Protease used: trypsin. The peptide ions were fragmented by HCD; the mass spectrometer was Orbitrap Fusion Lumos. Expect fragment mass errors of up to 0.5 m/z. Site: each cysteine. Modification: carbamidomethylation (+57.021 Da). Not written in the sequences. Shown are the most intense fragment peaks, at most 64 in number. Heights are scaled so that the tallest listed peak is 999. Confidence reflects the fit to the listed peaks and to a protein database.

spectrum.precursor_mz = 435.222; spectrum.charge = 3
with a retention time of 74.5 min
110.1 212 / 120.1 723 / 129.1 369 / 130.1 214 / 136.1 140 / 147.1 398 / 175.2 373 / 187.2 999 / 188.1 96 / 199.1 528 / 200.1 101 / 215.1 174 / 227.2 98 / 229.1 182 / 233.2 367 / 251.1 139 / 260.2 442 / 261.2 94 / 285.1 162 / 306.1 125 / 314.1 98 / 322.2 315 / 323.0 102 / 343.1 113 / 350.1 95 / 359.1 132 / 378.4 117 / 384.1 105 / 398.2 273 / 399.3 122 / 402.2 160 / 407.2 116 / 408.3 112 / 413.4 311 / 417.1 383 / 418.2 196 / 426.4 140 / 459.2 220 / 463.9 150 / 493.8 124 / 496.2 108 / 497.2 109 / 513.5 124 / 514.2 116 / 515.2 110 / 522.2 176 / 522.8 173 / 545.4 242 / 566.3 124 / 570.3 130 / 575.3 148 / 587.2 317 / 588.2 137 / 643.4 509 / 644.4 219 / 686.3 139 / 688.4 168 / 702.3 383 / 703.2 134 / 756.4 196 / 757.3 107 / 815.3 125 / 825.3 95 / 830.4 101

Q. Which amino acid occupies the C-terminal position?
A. R, arginine.

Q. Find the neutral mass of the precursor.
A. Mass (neutral) 1302.644 Da, computed as (m/z − 1.00728) × 3.

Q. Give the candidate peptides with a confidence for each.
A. LFGGNLDQHFR (99%)

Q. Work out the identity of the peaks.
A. 110.1 is Imm-H, 120.1 is Imm-F, 175.2 is y1, 233.2 is a2, 322.2 is y2, 359.1 is b7++, 459.2 is y3, 493.8 is y8++, 522.2 is y9++, 570.3 is y4-NH3, 587.2 is y4, 588.2 is y4 isotope, 702.3 is y5, 703.2 is y5 isotope, 815.3 is y6

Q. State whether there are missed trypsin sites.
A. Missed sites: 0.